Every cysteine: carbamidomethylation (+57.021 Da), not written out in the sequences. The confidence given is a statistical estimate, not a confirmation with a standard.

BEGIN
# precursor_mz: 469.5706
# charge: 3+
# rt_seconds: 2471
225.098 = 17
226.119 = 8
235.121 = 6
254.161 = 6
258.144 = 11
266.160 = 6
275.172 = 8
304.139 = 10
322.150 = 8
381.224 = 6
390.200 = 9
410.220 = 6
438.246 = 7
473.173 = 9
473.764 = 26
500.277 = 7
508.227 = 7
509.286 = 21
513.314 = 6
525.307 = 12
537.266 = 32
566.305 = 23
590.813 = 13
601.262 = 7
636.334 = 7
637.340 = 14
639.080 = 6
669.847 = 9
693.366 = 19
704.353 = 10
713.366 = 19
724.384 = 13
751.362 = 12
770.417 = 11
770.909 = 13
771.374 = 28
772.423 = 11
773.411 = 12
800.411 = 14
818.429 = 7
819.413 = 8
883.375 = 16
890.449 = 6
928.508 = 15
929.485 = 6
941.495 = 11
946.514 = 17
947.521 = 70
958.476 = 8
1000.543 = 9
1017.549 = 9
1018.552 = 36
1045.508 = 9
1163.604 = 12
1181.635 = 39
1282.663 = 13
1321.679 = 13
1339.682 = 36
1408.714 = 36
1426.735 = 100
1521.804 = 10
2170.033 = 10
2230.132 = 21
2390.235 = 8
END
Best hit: GLKPEMDVFDQK (prob. 0.90)
Mods: none | Formula: C62H99N15O20S | Theoretical neutral mass: 1405.6912 Da | Cleavages seen: 6 of 11 | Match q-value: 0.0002 | Protein: Uncharacterized protein (CAALFM_C306050CA, A0A1D8PKI6) | Location: 259-270 | Taxon: Candida albicans
Peak annotations: y2 (275.172) | y3 (390.200) | y4 (537.266) | y5 (636.334) | y6 (751.362) | b5 (525.307) | b7 (771.374) | y2-NH3 (258.144)
Further peaks fit a co-eluting peptide: LAAPSHWM[+15.9949]LDKLSGTYAPRPSAGPHK, 6+, precursor 468.24. Ions: y3 (381.224) | y4 (438.246) | y5 (509.286) | y7 (693.366)

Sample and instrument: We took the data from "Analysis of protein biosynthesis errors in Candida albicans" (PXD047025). Biological source: Candida albicans. Protease: trypsin. Instrument used: Q Exactive.